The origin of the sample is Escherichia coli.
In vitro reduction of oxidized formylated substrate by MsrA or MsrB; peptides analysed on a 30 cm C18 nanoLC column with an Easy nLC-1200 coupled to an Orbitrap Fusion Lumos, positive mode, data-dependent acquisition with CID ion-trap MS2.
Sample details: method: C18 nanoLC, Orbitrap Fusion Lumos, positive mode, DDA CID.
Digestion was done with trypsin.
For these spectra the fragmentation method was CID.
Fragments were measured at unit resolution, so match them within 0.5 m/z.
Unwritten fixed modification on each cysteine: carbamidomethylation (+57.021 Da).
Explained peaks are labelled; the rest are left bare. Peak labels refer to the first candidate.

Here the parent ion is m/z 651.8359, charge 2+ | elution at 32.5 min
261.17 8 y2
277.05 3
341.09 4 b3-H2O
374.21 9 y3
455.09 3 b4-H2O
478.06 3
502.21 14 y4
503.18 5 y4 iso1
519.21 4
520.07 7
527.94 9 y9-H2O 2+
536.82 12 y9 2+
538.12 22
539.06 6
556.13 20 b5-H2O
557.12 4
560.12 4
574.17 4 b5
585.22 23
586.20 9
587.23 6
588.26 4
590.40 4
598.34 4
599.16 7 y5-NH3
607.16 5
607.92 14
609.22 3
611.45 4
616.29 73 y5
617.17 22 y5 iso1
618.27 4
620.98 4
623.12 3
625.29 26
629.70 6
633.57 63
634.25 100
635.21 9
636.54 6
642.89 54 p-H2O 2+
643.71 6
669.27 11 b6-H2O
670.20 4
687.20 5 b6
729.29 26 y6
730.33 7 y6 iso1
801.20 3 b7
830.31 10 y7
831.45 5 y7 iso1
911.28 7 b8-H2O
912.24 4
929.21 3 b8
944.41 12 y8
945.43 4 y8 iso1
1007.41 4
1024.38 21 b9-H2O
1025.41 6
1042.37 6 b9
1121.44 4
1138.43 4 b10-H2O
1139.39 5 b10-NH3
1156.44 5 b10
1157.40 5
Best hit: ETQNTLNQLNK
Estimated probability: 0.99
Alternative assignments: none in contention
Modified residues: none; Formula: C53H91N17O21; Precursor error: -0.2 ppm; Matched intensity: 50%; Cleavages seen: 9 of 10; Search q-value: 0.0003; From protein: Murein hydrolase activator EnvC (envC, P37690); Location: 84-94; Protein's organism: Escherichia coli